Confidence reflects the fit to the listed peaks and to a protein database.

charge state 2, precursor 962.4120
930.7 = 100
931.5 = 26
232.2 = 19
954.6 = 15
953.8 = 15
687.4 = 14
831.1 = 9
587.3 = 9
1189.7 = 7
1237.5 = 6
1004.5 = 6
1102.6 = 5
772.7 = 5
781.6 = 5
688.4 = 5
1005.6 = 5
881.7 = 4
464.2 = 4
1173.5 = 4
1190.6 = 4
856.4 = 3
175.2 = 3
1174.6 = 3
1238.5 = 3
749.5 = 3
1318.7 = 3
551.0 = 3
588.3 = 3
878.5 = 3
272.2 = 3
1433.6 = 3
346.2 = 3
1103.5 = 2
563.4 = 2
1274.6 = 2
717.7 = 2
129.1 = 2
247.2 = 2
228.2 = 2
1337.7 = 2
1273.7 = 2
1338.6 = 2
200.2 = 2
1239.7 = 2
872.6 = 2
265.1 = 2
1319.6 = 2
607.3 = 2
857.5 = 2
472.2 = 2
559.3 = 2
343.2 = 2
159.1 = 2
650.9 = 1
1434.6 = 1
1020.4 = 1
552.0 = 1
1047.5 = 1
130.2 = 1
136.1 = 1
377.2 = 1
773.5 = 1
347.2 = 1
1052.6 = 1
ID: RDAEDAM(+15.99)DAMDGAVLDGR (confidence 80%); RDAEDAMDAM(+15.99)DGAVLDGR (confidence 15%)
Source protein: Serine/arginine-rich splicing factor 2 (Srsf2, Q62093) | Position in protein: 66-83 | Organism: Mus musculus | Precursor neutral mass: 1922.809 Da
Ion assignments for the leading candidate:
mz,ion
129.1,a1
175.2,y1
232.2,y2
272.2,b2
343.2,b3
472.2,b4
587.3,b5
588.3,b5 13C
687.4,y7
688.4,y7 13C
953.8,precursor-H2O^2
1004.5,y10
1102.6,y11-NH3
1103.5,y11-NH3 13C
1237.5,b11
1238.5,b11 13C
1337.7,y13
1338.6,y13 13C

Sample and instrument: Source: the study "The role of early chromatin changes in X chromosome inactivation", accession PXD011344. The sample was sourced from Mus musculus. Recorded for this sample: strain: TX1072 female embryonic stem cell line or derived clone; material: embryonic stem cell nuclear extract; extract: anti-FLAG immunoprecipitation, on-bead digest. Digested with trypsin. Setup: Orbitrap Fusion, HCD. Fragment m/z values are accurate only to about 0.5.